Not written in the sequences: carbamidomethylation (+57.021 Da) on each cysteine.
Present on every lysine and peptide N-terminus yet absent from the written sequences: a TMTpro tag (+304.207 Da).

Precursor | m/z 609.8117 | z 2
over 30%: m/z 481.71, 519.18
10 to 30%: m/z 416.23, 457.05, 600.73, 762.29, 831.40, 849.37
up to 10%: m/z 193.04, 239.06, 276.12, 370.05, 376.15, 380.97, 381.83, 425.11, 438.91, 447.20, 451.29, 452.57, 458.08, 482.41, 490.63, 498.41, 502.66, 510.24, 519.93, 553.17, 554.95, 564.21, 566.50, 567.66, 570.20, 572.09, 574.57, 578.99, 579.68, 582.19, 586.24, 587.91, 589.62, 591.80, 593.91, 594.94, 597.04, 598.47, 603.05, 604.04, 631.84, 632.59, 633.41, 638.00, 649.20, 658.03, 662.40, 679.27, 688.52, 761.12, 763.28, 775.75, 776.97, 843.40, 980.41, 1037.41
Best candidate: ACLISMGY
Reliability: high
Also possible: none in contention
Elemental formula: C47[13C]7H88N10[15N]2O15S2; Error: -1.7 ppm; Share of listed intensity explained: 32%; Bonds covered: 5 of 7; Neutral mass: 1217.609 Da; Cleavage: one end was not made by the enzyme
Identified fragments: 239.06: y(2), 370.05: y(3), 457.05: y(4), 570.20: y(5), 649.20: b(3), 762.29: b(4), 849.37: b(5), 980.41: b(6), 1037.41: b(7), 831.40: b(5)-H2O, 600.73: prec-H2O^2, 458.08: y(4) 13C, 763.28: b(4) 13C

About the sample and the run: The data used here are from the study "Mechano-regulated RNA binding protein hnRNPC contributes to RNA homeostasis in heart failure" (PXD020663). Source species: Homo sapiens. Digest: trypsin. Which instrument and fragmentation? Orbitrap Fusion Lumos and CID. MS2 resolution: low (0.5 m/z tolerance).